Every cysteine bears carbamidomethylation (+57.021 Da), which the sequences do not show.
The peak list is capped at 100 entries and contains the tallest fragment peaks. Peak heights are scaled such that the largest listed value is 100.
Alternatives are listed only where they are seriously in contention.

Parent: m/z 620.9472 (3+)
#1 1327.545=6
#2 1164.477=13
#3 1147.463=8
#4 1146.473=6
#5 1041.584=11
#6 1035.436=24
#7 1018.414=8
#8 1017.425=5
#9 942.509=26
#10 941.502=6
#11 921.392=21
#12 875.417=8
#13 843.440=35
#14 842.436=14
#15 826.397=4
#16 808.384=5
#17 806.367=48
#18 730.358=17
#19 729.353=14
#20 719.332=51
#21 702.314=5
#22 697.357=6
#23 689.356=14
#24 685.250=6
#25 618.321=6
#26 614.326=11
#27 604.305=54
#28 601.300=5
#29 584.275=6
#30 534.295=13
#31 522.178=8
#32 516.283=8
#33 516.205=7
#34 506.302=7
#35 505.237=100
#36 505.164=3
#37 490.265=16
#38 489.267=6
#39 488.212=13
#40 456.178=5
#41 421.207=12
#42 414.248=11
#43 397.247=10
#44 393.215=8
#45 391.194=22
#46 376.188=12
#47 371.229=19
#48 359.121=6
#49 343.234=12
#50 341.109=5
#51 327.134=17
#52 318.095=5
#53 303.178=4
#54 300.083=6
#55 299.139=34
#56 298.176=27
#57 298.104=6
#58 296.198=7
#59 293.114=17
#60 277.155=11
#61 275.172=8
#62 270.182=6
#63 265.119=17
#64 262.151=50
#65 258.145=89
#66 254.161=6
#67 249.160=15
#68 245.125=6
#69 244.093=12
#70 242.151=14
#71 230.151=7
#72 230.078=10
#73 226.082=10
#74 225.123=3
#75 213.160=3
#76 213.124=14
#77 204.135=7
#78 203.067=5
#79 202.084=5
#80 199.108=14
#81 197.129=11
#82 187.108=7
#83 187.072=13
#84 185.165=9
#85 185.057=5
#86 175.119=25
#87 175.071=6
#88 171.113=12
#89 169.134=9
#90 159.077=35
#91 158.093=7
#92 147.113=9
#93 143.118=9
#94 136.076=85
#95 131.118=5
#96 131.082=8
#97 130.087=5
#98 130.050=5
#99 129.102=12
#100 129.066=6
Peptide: TGVIYYENDSDVNESR (0.99)
Mods: none
Chemical formula: C78H117N21O32
Monoisotopic mass: 1859.8174 Da
Intensity explained: 66%
Cleavages seen: 14 of 15
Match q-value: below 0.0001
Organism: Paracoccus denitrificans
Order not shown by the fragments: T1-G2
Annotated peaks: 131.082 a2 | 136.076 Imm-Y | 158.093 y1-17 | 159.077 b2 | 175.071 int. DS-28 | 175.119 y1 | 185.057 int. DS-18 | 185.165 int. VI-28 | 202.084 int. ND-28 | 203.067 int. DS | 213.160 int. VI | 226.082 int. EN-18 | 230.078 int. ND | 230.151 a3 | 244.093 int. EN | 245.125 y2-17 | 249.160 int. IY-28 | 258.145 b3 | 262.151 y2 | 265.119 int. YE-28 | 270.182 int. GVI | 277.155 int. IY | 293.114 int. YE | 299.139 int. YY-28 | 300.083 int. DSD-18 | 318.095 int. DSD | 327.134 int. YY | 341.109 int. END-18 | 343.234 a4 | 359.121 int. END | 371.229 b4 | 391.194 y3 | 456.178 int. YYE | 488.212 y4-17 | 505.237 y4 | 506.302 a5 | 516.283 b5-18 | 534.295 b5 | 604.305 y5 | 697.357 b6 | 719.332 y6 | 806.367 y7 | 808.384 b7-18 | 826.397 b7 | 921.392 y8 | 1017.425 y9-18 | 1018.414 y9-17 | 1035.436 y9 | 1146.473 y10-18 | 1164.477 y10 | 1327.545 y11

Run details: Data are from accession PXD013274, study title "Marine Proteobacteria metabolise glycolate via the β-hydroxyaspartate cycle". This sample is of Paracoccus denitrificans PD1222 origin. Recorded for this sample: strain: PD1222; material: cells; time: mid-exponential phase; extract: SDS lysate, tryptic peptides (SP3). Proteins were cut into peptides with trypsin. Tandem mass spectra were obtained on Q Exactive.